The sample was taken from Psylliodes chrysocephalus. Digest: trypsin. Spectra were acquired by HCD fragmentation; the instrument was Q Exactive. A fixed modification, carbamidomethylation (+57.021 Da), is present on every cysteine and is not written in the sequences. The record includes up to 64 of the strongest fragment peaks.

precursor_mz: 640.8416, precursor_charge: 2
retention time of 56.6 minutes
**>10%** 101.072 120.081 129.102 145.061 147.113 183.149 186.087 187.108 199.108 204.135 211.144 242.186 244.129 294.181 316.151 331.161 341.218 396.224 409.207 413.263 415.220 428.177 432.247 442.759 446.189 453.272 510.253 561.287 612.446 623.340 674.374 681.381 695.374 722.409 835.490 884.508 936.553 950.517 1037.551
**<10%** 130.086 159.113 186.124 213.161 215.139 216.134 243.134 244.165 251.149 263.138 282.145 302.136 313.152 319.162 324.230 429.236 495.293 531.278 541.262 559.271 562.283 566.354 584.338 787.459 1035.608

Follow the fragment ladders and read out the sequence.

Precursor m/z = 640.8416, charge = 2+, neutral mass = 1279.669 Da.

Take water plus a proton (19.018) as the start and read the y series from the C-terminus:
y1 147.113: +128.095 = K
y2 294.181: +147.068 = F
y3 409.207: +115.026 = D
y4 510.253: +101.046 = T
y5 623.340: +113.087 = L/I
y6 722.409: +99.069 = V
y7 835.490: +113.081 = L/I
y8 950.517: +115.027 = D
y9 1037.551: +87.034 = S
Gap between the last y ion and the whole peptide (MH+): 243.12 = a gap that may be D + K, or R + S (this step gives no order)

Here is the b series, read from the N-terminus and starting from a proton (1.007):
b2 145.061: +144.054 = a gap that may be G + S (this step gives no order)
b3 244.129: +99.068 = V
b4 331.161: +87.032 = S
b5 446.189: +115.028 = D
b6 559.271: +113.082 = L/I

So far the sequence reads {144.054}VSDLVLTDFK, with masses in place of the unread parts. Any L could be I.

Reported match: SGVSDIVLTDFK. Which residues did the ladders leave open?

144.054 Da is SG, whose residues add up to 144.053.
Its calculated mass is 1279.666 Da, and the precursor gives 1279.669.

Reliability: 99%
Assignments: imm F at 120.08, y1-18 at 129.10, y1-17 at 130.09, b2 at 145.06, y1 at 147.11, int VS-28 at 159.11, int VS at 187.11, int IV at 213.16, int LT at 215.14, a3 at 216.13, b3 at 244.13, y2 at 294.18, int VSD at 302.14, b4-18 at 313.15, int SDI at 316.15, b4 at 331.16, y3 at 409.21, int VSDI at 415.22, b5-18 at 428.18, int VLTD at 429.24, b5 at 446.19, y4 at 510.25, a6 at 531.28, b6-18 at 541.26, b6 at 559.27, y5 at 623.34, y6 at 722.41, y7 at 835.49, y8 at 950.52, y9 at 1037.55